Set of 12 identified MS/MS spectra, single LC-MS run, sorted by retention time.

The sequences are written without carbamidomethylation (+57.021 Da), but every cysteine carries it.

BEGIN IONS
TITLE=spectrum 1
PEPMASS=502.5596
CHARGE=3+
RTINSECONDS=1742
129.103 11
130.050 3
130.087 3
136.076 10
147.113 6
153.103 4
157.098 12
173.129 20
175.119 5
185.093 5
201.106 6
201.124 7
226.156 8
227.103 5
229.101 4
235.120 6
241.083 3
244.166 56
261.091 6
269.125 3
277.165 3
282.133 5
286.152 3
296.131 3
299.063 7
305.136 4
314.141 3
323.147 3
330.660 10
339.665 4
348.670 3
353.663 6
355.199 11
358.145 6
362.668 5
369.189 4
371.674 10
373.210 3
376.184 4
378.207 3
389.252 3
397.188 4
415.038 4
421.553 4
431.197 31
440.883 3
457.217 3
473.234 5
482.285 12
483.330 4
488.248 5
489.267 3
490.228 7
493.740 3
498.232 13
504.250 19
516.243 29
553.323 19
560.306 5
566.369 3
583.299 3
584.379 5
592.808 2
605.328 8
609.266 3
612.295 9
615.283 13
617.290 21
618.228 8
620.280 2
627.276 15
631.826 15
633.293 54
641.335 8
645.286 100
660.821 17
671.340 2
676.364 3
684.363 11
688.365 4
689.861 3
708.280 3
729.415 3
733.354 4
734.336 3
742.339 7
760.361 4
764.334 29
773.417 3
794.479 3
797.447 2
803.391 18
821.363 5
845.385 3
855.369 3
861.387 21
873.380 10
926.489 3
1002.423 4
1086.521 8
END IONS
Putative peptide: ERTEEPMEMEPK, 0.99
Assigned peaks: y_1-H2O 129.10; y_1-NH3 130.09; y_1 147.11; int. PM-CO 201.11; y_2-H2O 226.16; int. EP 227.10; int. PM 229.10; y_2 244.17; int. ME 261.09; b_2-NH3 269.13; b_2 286.15; b_5-H2O^2+ 314.14; b_5^2+ 323.15; y_3-H2O 355.20; int. EPM 358.15; b_6-H2O^2+ 362.67; b_3-H2O 369.19; b_6^2+ 371.67; y_3 373.21; y_7^2+ 431.20; a_4 488.25; b_4-H2O 498.23; y_4 504.25; b_4 516.24; y_5-H2O 615.28; a_5 617.29; int. PMEME 618.23; b_5-H2O 627.28; y_5 633.29; b_5 645.29; b_6 742.34; y_6 764.33; a_7 845.39; b_7-H2O 855.37; y_7 861.39; b_7 873.38; b_8 1002.42
Apparently also in the isolation window: SPPHCELMAGHLR, charge 3, m/z 502.24; its peaks: y_1 175.12; b_2 185.09; y_4 482.29; y_5 553.32; y_6 684.36; b_6 708.28; y_7 797.45; b_7 821.36; y_8 926.49; y_9 1086.52

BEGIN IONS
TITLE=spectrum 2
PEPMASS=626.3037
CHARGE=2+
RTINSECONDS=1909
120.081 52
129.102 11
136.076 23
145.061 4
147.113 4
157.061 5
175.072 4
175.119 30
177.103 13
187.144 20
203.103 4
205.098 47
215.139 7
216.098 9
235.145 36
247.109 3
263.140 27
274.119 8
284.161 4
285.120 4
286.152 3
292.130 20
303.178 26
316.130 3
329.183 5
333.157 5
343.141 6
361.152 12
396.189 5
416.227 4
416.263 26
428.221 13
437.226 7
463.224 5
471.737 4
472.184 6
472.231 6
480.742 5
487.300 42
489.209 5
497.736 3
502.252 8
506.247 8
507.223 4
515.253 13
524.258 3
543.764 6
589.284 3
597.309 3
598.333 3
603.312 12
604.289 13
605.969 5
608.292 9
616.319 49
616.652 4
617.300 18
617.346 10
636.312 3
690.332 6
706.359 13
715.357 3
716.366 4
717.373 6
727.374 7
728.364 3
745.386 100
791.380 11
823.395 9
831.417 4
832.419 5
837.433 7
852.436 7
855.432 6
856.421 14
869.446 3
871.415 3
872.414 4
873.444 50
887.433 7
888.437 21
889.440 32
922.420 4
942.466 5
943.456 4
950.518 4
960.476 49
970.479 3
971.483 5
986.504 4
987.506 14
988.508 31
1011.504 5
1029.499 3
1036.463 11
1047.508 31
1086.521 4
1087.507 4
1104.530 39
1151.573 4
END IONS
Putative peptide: FGSSQEEALQR, 0.99
Assigned peaks: immonium F 120.08; int. GS 145.06; int. SS-H2O 157.06; int. SS 175.07; y_1 175.12; a_2 177.10; b_2 205.10; int. SQ 216.10; b_3-H2O 274.12; y_2-NH3 286.15; b_3 292.13; y_2 303.18; b_4-H2O 361.15; y_3 416.26; y_7-H2O^2+ 428.22; y_7^2+ 437.23; y_8-H2O^2+ 471.74; y_8-NH3^2+ 472.23; y_8^2+ 480.74; y_4 487.30; b_5-H2O 489.21; b_5 507.22; y_9-H2O^2+ 515.25; y_9^2+ 524.26; y_10-H2O^2+ 543.76; y_5-H2O 598.33; parent-H2O^2+ 617.30; y_6-H2O 727.37; y_6-NH3 728.36; y_6 745.39; y_7-H2O 855.43; y_7-NH3 856.42; y_7 873.44; y_8-H2O 942.47; y_8-NH3 943.46; y_8 960.48; y_9-H2O 1029.50; y_9 1047.51; y_10-H2O 1086.52; y_10-NH3 1087.51; y_10 1104.53
Apparently also in the isolation window: TLNMTTSPEEK, charge 2, m/z 625.80; its peaks: y_1 147.11; b_2 215.14; b_3 329.18; y_4 502.25; y_5 589.28; y_6 690.33; y_7 791.38; y_8 922.42; y_9 1036.46

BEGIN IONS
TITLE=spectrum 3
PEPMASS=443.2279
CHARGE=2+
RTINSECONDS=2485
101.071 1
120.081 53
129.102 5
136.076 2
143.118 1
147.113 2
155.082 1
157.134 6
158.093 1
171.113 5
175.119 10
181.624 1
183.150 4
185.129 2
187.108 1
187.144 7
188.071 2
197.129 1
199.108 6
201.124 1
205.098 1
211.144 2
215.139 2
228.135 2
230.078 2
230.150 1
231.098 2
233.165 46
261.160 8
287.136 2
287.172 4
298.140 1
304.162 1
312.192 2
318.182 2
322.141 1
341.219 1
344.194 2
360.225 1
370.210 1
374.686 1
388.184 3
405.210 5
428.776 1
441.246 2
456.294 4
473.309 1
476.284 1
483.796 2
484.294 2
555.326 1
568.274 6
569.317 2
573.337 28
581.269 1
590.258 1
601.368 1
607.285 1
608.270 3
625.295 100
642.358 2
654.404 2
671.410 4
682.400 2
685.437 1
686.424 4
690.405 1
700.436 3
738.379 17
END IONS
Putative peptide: FLGYTER, 0.99
Assigned peaks: immonium F 120.08; immonium Y 136.08; int. LG-CO 143.12; y_1-NH3 158.09; int. LG 171.11; y_1 175.12; int. TE 231.10; a_2 233.17; b_2 261.16; y_2-NH3 287.14; y_2 304.16; b_3 318.18; int. GYT 322.14; y_3-NH3 388.18; y_3 405.21; y_4 568.27; y_5-H2O 607.29; y_5-NH3 608.27; y_5 625.30; y_6 738.38
Apparently also in the isolation window: AIVQLVNK, charge 2, m/z 442.78; its peaks: y_1 147.11; b_2 185.13; y_3 360.23; y_4 473.31; y_5 601.37; y_6 700.44

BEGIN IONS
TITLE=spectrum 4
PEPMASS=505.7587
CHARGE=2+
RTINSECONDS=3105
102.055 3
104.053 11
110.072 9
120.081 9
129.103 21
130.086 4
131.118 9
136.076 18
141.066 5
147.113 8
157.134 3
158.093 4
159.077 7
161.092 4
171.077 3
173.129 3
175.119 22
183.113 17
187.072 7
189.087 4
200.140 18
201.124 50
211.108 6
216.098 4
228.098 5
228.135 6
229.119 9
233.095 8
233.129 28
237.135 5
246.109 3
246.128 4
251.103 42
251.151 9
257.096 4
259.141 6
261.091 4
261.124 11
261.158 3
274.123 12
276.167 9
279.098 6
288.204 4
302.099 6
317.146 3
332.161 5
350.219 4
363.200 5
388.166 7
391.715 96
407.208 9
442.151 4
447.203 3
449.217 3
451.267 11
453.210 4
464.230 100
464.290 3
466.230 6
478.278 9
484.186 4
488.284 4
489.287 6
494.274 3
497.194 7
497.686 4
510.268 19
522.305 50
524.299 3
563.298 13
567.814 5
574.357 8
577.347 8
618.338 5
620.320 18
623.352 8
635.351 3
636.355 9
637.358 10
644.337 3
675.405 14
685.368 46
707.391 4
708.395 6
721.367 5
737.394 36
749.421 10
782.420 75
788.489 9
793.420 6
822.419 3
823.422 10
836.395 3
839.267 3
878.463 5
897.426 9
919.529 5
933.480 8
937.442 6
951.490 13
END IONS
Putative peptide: LCNIFSTR, 0.90
Assigned peaks: immonium F 120.08; y_1-NH3 158.09; y_1 175.12; a_2 246.13; y_2-NH3 259.14; b_2 274.12; y_2 276.17; y_3 363.20; b_3 388.17; y_7^2+ 449.22; y_4 510.27; y_5 623.35; y_6 737.39; b_7 836.40; y_7 897.43
Apparently also in the isolation window: NLLHVTDTGVGMTR, charge 3, m/z 505.27; its peaks: b_2 228.14; y_3 407.21; y_4 464.23; b_4 478.28; y_5 563.30; b_5 577.35; y_6 620.32; y_7 721.37; b_7 793.42; y_9 937.44; b_9 951.49

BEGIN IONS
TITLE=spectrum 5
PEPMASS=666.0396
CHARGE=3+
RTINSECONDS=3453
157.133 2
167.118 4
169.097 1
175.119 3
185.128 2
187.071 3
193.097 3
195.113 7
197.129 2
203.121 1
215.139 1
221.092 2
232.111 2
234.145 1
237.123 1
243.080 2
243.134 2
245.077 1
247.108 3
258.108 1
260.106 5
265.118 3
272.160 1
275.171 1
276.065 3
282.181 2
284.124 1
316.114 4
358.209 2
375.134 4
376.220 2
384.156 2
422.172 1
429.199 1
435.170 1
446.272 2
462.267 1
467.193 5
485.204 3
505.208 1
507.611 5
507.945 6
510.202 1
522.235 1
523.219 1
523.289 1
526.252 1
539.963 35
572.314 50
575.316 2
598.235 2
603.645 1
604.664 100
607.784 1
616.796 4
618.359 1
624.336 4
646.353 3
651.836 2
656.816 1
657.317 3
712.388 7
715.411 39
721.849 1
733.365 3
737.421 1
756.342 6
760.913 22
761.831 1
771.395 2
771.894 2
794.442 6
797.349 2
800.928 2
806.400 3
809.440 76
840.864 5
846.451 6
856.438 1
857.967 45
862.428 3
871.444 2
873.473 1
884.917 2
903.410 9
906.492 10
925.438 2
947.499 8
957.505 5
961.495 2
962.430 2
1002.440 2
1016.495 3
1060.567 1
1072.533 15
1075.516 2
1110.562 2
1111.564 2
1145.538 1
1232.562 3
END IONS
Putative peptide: LAPPPPPRAPEQVAEIASR, 0.99
Assigned peaks: a_2 157.13; b_2-H2O 167.12; y_1 175.12; b_2 185.13; int. IAS 272.16; b_3 282.18; y_4 446.27; y_16^3+ 572.31; y_5 575.32; y_17^3+ 604.66; y_6 646.35; y_13^2+ 712.39; y_14^2+ 760.91; y_15-NH3^2+ 800.93; y_15^2+ 809.44; y_16^2+ 857.97; y_8 873.47; y_17^2+ 906.49
Apparently also in the isolation window: VCDYGLTFTQK, charge 2, m/z 666.32; its peaks: b_2 260.11; y_2 275.17; b_3 375.13; y_3 376.22; y_4 523.29; y_5 624.34; y_6 737.42; y_7 794.44; y_8 957.51; y_9 1072.53; y_10 1232.56

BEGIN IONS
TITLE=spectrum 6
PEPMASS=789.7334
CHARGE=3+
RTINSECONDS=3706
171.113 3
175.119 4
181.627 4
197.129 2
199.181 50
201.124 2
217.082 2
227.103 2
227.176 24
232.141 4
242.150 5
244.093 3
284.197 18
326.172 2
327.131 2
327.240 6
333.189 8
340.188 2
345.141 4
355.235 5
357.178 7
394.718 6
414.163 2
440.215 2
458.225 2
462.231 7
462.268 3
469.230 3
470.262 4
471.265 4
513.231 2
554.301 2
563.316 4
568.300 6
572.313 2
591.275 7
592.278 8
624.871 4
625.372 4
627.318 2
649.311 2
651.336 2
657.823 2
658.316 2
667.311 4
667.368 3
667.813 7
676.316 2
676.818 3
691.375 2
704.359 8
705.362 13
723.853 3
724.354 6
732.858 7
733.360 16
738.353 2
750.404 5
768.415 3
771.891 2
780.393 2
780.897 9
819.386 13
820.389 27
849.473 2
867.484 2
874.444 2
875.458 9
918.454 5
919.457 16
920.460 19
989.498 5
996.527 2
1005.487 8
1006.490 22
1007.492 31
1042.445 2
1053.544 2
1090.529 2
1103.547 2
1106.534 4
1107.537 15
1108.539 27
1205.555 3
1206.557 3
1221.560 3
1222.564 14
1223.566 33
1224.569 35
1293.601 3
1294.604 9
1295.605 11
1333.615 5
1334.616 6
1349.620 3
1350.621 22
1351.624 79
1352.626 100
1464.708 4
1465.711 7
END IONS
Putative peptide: VPEIEVTVEGPNNNSPQTSTVR, 0.90
Assigned peaks: y_1 175.12; b_2 197.13; b_3 326.17; y_7^2+ 394.72; y_4 462.27; y_5 563.32; b_5 568.30; y_12-NH3^2+ 649.31; y_12^2+ 657.82; b_6 667.37; y_6 691.38; y_20^3+ 724.35; b_7-H2O 750.40; b_7 768.42; b_8-H2O 849.47; b_8 867.48; y_8 875.46; y_9 989.50; b_9 996.53; b_10 1053.54; y_10 1103.55
Apparently also in the isolation window: ILGADTSVDLEETGR, charge 2, m/z 788.40; its peaks: b_2 227.18; y_2 232.14; b_3 284.20; y_3 333.19; b_4 355.24; y_4 462.23; b_5 470.26; y_5 591.28; y_6 704.36; y_7 819.39; y_8 918.45; y_9 1005.49; y_10 1106.53; y_11 1221.56; y_13 1349.62

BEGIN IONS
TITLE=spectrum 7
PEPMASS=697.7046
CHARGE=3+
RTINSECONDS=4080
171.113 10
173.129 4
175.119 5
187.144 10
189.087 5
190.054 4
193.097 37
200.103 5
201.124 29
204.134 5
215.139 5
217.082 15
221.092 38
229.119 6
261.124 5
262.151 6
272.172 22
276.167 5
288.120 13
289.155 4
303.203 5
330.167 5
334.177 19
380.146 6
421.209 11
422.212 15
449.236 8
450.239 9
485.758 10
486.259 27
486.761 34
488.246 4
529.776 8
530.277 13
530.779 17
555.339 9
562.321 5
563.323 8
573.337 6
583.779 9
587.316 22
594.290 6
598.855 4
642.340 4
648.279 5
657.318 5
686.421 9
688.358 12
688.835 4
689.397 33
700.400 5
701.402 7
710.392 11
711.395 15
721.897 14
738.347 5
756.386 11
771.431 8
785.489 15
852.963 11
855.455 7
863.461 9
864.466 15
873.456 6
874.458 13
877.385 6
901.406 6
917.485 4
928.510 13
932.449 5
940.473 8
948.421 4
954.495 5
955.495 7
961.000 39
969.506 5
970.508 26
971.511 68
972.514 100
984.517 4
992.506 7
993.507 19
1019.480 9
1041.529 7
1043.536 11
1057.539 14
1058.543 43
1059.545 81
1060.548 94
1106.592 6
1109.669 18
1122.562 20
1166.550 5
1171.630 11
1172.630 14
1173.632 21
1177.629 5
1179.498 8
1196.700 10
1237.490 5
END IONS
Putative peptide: AVSEYVSAIKDPSNLDVVGK, 0.90
Assigned peaks: b_2 171.11; y_2 204.13; y_3 303.20; y_14^2+ 721.90; y_15^2+ 771.43; y_16^2+ 852.96; y_17^2+ 917.49; y_9 928.51; y_18^2+ 961.00; y_10 1043.54; y_11 1171.63; y_11 13C 1172.63
Apparently also in the isolation window: QASPNIVIALAGNK, charge 2, m/z 698.40; its peaks: b_2 200.10; y_6 573.34; y_7 686.42; y_8 785.49; y_11 1109.67; y_12 1196.70

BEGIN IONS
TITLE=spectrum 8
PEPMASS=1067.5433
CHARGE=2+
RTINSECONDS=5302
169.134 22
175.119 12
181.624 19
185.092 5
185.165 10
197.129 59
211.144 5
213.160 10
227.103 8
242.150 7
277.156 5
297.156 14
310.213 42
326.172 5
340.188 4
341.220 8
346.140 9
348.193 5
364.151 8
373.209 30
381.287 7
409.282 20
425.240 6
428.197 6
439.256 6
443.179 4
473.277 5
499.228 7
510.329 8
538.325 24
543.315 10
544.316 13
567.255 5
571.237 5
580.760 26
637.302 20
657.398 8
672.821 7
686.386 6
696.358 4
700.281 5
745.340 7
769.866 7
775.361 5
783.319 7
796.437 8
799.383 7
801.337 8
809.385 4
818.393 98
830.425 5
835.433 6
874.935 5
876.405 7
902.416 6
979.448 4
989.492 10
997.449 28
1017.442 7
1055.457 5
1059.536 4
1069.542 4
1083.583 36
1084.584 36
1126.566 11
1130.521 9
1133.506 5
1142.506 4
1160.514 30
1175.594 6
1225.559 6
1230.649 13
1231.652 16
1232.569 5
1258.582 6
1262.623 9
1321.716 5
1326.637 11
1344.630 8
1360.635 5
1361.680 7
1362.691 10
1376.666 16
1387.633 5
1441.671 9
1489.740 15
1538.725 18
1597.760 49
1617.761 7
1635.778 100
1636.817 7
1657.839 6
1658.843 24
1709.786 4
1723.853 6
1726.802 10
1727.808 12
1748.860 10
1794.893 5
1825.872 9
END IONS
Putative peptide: FSELPAQMFPAGATPAEITR, 0.90
Assigned peaks: y_1 175.12; b_3-H2O 346.14; b_3 364.15; y_6 686.39; y_11 1083.58; y_11 13C 1084.58; y_12 1230.65; y_12 13C 1231.65; b_12-H2O 1258.58; y_13 1361.68; y_13 13C 1362.69; y_14 1489.74; y_16 1657.84; b_17-H2O 1727.81

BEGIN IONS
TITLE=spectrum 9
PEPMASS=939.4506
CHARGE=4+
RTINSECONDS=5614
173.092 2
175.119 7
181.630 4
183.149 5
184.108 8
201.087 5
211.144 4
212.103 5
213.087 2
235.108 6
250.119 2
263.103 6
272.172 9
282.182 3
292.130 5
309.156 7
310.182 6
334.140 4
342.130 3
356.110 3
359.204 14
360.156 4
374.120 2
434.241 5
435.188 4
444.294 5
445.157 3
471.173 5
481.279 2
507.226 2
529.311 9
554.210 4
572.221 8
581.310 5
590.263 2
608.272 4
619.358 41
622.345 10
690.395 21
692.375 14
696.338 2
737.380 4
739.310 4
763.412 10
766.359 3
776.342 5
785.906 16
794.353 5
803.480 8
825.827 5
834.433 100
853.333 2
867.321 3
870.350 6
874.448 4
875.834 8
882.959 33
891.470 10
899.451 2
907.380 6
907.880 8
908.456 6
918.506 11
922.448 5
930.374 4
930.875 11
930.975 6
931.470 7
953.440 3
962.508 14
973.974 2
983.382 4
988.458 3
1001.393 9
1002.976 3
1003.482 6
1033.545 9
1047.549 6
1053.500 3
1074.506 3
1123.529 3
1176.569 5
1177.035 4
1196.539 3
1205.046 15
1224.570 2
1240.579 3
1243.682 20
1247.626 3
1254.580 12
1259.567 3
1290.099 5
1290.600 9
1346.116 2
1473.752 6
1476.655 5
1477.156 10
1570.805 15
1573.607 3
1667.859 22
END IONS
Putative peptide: DFATPSLHTSDQSPGNHLVTMDGVAEEDLAPFSLR, 0.90
Assigned peaks: y_1 175.12; a_2 235.11; b_2 263.10; int. LAP 282.18; y_5^2+ 310.18; b_3 334.14; int. EED-H2O 356.11; int. EED 374.12; b_4 435.19; int. AEED 445.16; y_5 619.36; y_6 690.40; y_7 803.48; y_8 918.51; b_18^2+ 953.44; b_19^2+ 1002.98; b_19^2+ 13C 1003.48; y_9 1047.55; b_20^2+ 1053.50; b_23-NH3^2+ 1196.54; b_23^2+ 1205.05; y_11 1247.63; b_24^2+ 1254.58; b_25^2+ 1290.10; b_25^2+ 13C 1290.60; b_26-NH3^2+ 1346.12; b_28^2+ 1476.66; b_28^2+ 13C 1477.16
Apparently also in the isolation window: SSLCQYMMPDEETPLAAQAYGLSPR, charge 3, m/z 939.10; its peaks: y_2 272.17; y_3 359.20; y_5 529.31; y_6 692.38; b_6 739.31; y_7 763.41; b_7 870.35; y_8 891.47; y_9 962.51; b_8 1001.39; y_10 1033.55; y_12 1243.68

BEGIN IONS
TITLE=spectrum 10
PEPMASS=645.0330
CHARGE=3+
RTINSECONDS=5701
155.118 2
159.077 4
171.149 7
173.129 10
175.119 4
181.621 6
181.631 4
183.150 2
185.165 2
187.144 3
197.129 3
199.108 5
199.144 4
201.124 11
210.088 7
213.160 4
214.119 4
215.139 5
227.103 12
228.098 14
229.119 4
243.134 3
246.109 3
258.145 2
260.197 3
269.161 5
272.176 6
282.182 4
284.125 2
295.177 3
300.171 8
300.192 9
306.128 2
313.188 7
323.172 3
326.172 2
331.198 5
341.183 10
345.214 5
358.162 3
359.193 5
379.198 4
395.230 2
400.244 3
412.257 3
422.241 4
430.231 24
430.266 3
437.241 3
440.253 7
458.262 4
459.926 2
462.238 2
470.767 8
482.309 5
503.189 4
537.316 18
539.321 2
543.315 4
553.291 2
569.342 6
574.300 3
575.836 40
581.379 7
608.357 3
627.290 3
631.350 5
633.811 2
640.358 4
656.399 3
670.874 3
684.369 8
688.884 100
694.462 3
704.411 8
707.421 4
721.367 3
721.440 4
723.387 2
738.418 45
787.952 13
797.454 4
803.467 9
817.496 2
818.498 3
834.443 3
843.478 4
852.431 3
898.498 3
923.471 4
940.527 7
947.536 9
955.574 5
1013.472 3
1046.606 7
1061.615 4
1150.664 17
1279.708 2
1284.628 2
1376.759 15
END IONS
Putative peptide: GTSIVVPEPLHFLLPGEK, 0.99
Assigned peaks: b_2 159.08; int. VV-CO 171.15; int. SI-CO 173.13; int. IV-CO 185.17; int. VP 197.13; int. PE-CO 199.11; int. VV 199.14; int. SI 201.12; int. IV 213.16; int. PE 227.10; b_3-H2O 228.10; b_3 246.11; y_2-H2O 258.15; int. SIV-H2O 282.18; int. PGE 284.13; int. SIV 300.19; int. VPE 326.17; a_4 331.20; b_4-H2O 341.18; b_4 359.19; y_4 430.23; a_5 430.27; int. PEPL 437.24; b_5-H2O 440.25; b_5 458.26; y_8^2+ 470.77; b_6-H2O 539.32; y_5 543.32; int. PEPLH 574.30; y_10^2+ 575.84; int. PLHFL 608.36; y_11-H2O^2+ 631.35; y_11^2+ 640.36; y_6 656.40; y_12^2+ 688.88; int. PEPLHF 721.37; int. PLHFLL 721.44; y_13^2+ 738.42; y_14^2+ 787.95; y_7 803.47; y_8 940.53; y_10 1150.66; y_11 1279.71; y_12 1376.76
Apparently also in the isolation window: QPVMPAVEALTLDSPPLR, charge 3, m/z 645.35; its peaks: y_1 175.12; y_4 482.31; y_5 569.34; y_6 684.37; b_7 723.39; y_7 797.45; b_8 852.43; y_8 898.50; b_9 923.47

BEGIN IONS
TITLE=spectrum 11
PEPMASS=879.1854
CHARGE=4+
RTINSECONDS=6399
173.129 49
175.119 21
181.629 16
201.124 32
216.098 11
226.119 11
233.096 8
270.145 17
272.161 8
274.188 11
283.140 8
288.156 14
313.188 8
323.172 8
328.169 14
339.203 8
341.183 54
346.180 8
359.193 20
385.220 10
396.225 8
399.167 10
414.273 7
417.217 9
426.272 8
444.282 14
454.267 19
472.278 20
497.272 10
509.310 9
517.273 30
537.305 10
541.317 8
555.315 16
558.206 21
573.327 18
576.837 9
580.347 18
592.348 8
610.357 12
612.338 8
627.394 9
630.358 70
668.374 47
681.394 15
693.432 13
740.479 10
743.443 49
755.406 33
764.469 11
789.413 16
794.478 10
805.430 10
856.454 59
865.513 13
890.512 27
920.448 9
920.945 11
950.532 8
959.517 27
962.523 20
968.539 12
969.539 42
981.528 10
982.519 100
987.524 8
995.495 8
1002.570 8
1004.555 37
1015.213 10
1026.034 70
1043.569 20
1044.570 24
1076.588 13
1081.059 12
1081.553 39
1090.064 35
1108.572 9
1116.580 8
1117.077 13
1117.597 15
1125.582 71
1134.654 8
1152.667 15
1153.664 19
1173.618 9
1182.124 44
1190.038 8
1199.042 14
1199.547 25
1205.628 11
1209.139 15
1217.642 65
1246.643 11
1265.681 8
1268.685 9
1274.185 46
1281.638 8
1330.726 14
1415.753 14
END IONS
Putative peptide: MTIAGTTDSPTDITSHPIPSEEDINFILNEVR, 0.90
Assigned peaks: y_1 175.12; b_2 233.10; y_2 274.19; b_3-H2O 328.17; b_3 346.18; y_3-H2O 385.22; b_4 417.22; y_4 517.27; y_5 630.36; y_6 743.44; y_7 890.51; b_18^2+ 920.45; b_18^2+ 13C 920.95; y_8-NH3 987.52; y_8 1004.56; b_23-H2O^2+ 1190.04; b_23^2+ 1199.04; b_23^2+ 13C 1199.55
Apparently also in the isolation window: SLSALTGPQLLALAQSPAGSHVFDAILTSPSVTHK, charge 4, m/z 879.48; its peaks: b_2 201.12; b_3 288.16; b_4 359.19; b_5 472.28; b_6 573.33; y_6 668.37; y_7 755.41; y_8 856.45; b_10 968.54; y_9 969.54; b_12 1152.67; y_11 1153.66; y_12 1268.69; y_13 1415.75

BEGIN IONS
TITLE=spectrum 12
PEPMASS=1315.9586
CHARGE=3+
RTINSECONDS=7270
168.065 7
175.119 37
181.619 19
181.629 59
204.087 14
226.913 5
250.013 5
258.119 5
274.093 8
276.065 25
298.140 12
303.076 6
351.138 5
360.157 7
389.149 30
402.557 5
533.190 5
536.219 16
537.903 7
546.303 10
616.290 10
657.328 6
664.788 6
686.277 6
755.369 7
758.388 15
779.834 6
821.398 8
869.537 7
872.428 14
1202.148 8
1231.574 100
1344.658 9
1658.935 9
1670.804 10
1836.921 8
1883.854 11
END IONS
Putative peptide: DCLFAPLSGSQHPDVQMLDVYDLIPFDNPDGGVWK, 0.90
Assigned peaks: b_2 276.07; int. MLD 360.16; b_3 389.15; b_4 536.22; y_5 546.30; y_11^2+ 616.29; int. PFDNPD 686.28; y_7 758.39; y_8 872.43; y_11 1231.57; y_12 1344.66; b_17 1883.85

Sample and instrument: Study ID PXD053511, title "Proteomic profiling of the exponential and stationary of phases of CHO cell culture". Taxonomy: Cricetulus griseus. Recorded for this sample: strain: CHO-K1GS (non-antibody producing); material: cell pellet; medium: CD FortiCHO with 4 mM L-glutamine; treatment: cycloheximide before harvest; dose: 100 µg/ml for 5 min; time: 96 h (exponential phase). The digestion used trypsin. Which instrument and fragmentation? Orbitrap Eclipse and HCD.